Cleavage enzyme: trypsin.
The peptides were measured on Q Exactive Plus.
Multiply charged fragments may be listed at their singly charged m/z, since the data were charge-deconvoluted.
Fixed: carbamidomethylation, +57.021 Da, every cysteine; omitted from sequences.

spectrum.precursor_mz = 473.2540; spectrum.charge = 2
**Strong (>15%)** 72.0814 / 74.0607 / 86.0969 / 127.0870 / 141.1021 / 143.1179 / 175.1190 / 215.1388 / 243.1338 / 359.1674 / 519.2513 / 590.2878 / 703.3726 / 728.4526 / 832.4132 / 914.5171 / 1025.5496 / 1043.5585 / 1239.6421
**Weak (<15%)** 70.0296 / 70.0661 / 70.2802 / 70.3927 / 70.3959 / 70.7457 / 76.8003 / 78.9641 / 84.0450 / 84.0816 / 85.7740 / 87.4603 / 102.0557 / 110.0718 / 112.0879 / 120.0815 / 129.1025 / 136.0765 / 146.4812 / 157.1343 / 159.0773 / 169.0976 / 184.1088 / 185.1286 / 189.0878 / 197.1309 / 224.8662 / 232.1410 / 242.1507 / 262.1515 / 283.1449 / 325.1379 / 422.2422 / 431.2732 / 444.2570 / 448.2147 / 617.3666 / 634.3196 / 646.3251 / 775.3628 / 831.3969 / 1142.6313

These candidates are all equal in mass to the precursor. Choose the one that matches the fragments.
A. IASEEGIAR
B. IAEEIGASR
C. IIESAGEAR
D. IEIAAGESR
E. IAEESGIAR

Result: D, IEIAAGESR. Totals of matched b and y ions: 3 for A, 4 for B, 3 for C, 8 for D and 3 for E.

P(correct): 99%
Matched peaks:
  84.0450 imm E-H2O
  86.0969 imm L/I
  102.0557 imm E
  112.0879 imm R-NH3
  157.1343 int IA-CO
  175.1190 y1
  185.1286 int IA
  215.1388 a2
  243.1338 b2
  262.1515 y2
  448.2147 y4
  519.2513 y5
  590.2878 y6
  703.3726 y7
  832.4132 y8